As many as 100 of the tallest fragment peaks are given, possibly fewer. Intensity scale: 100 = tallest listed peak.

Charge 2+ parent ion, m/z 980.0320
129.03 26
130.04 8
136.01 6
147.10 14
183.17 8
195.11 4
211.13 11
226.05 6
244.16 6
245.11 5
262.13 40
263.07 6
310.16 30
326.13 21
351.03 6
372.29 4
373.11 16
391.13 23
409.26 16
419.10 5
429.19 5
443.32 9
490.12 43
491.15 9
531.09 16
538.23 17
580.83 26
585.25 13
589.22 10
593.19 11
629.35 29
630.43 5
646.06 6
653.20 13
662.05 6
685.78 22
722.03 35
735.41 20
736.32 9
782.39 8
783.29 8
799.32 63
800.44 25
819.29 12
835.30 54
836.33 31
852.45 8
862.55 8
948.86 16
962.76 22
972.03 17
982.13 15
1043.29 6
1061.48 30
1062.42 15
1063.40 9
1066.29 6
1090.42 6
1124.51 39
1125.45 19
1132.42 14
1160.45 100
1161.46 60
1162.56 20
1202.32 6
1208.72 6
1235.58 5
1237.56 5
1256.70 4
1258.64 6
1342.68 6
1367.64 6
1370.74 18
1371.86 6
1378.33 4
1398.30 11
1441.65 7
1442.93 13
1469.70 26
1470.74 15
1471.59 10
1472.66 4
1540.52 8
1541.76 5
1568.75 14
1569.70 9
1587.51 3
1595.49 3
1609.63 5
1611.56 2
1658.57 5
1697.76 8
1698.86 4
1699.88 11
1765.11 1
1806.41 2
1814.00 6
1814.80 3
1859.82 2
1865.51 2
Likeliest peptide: GHRIEEIPEVPLVVEDK - 0.99
Modified residues: none; Formula: C87H143N23O28; Calculated mass: 1958.0473 Da; Precursor mass error: +1.1 ppm; Bonds covered: 13 of 16; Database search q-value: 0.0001; Precursor neutral mass: 1958.049 Da
Identified fragments: 129.03 (y1-H2O) | 147.10 (y1) | 195.11 (b2) | 244.16 (y2-H2O) | 262.13 (y2) | 351.03 (b3) | 373.11 (y3-H2O) | 391.13 (y3) | 490.12 (y4) | 491.15 (y4 iso1) | 580.83 (b10^2+) | 589.22 (y5) | 593.19 (b5) | 629.35 (b11^2+) | 685.78 (b12^2+) | 735.41 (b13^2+) | 782.39 (y7-NH3) | 799.32 (y7) | 800.44 (y7 iso1) | 835.30 (b7) | 836.33 (b7 iso1) | 1043.29 (b9-H2O) | 1061.48 (b9) | 1062.42 (b9 iso1) | 1124.51 (y10) | 1125.45 (y10 iso1) | 1160.45 (b10) | 1161.46 (b10 iso1) | 1237.56 (y11) | 1342.68 (a12) | 1370.74 (b12) | 1371.86 (b12 iso1) | 1441.65 (a13) | 1469.70 (b13) | 1470.74 (b13 iso1) | 1568.75 (b14) | 1569.70 (b14 iso1) | 1697.76 (b15) | 1698.86 (b15 iso1)

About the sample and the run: Taxon: Xenopus laevis. Sample details: material: egg extract; extract: biotinylated H3.3 N-terminal tail peptide pull-down, streptavidin beads. Protease for the digest: trypsin. The instrument was Orbitrap Fusion, and the fragmentation method was HCD. Fragment m/z values are accurate only to about 0.5.